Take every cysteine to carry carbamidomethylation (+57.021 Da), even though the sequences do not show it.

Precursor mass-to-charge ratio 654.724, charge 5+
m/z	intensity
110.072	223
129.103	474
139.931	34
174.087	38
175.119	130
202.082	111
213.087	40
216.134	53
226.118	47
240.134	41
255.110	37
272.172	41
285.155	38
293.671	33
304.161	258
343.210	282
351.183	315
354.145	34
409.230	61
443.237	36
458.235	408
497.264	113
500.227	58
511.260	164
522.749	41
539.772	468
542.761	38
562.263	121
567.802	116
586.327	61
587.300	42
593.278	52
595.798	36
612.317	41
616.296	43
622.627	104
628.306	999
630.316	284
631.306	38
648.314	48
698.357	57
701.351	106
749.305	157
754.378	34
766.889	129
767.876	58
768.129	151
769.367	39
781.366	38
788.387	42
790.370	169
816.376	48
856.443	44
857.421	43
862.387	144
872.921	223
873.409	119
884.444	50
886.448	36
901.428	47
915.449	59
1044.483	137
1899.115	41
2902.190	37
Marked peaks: y1 175.119, y2 272.172, y3 343.210, y4 458.235, y5 586.327, y5(2+) 293.671, y6 701.351, y6(2+) 351.183, y7 816.376, y8 915.449, y9 1044.483, y9(2+) 522.749, y11(2+) 630.316, y14(2+) 766.889, y16(2+) 872.921, b2 202.082, y5-NH3(2+) 285.155, b13-H2O(2+) 754.378, a2 174.087, immonium H 110.072
Likeliest peptide: NSTSLKEKEHNKEPDSSVSKEVDDKDAPR, good, 90%
Mods: none; Molecular formula: C134H221N41O54; Monoisotopic mass: 3268.5808 Da; Share of listed intensity explained: 36%; Bonds covered: 13 of 28; Protein match: Splicing regulatory glutamine/lysine-rich protein 1 (SREK1, Q8WXA9); Location: 454-482; Taxon: Homo sapiens; Neutral mass: 3268.584 Da; Order taken from the database: N1-S2, T3-E13, P14-D15, S16-V18, S19-K20

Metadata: Taxon: Homo sapiens. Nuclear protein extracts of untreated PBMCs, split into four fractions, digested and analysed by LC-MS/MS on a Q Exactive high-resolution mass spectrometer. Protein digestion was performed with trypsin. Fragmentation technique: HCD.